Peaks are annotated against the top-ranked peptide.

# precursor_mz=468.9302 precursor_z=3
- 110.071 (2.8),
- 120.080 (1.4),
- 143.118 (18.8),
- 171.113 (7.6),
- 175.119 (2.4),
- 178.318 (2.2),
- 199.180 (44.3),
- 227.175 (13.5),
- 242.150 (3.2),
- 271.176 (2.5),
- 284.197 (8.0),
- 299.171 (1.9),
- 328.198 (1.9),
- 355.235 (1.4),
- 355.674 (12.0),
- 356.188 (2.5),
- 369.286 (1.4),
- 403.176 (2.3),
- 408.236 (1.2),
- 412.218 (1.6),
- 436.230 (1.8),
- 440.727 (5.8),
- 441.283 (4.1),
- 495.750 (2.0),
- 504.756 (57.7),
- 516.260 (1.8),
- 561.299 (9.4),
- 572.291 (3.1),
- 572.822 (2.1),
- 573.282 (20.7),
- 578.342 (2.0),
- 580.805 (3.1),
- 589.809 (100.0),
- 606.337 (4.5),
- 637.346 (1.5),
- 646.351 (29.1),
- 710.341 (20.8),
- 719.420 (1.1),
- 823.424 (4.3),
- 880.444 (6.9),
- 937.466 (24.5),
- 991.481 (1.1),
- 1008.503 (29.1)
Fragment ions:
110.07,imm(H)
143.12,internal-LG-CO
171.11,internal-LG
175.12,y1
199.18,a2
227.18,b2
242.15,internal-GIA
284.20,b3
299.17,internal-GIAG
355.24,internal-LGIA
355.67,y5^2
403.18,y2
412.22,y6^2
440.73,y7^2
504.76,y9^2
516.26,y3
561.30,y10^2
573.28,y4
589.81,y11^2
646.35,y12^2
710.34,y5
823.42,y6
880.44,y7
937.47,y8
991.48,y9-NH3
1008.50,y9
Peptide call: ILGIAGGLHGLC(+125.05)R, near certain
Monoisotopic mass: 1403.7707 Da
Bond coverage: 12 of 12
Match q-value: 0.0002

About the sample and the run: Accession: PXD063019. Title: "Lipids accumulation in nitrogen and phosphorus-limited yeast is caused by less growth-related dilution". Organisms in this study: Yarrowia lipolytica and Rhodotorula toruloides. Digestion: trypsin. Fragmentation by HCD.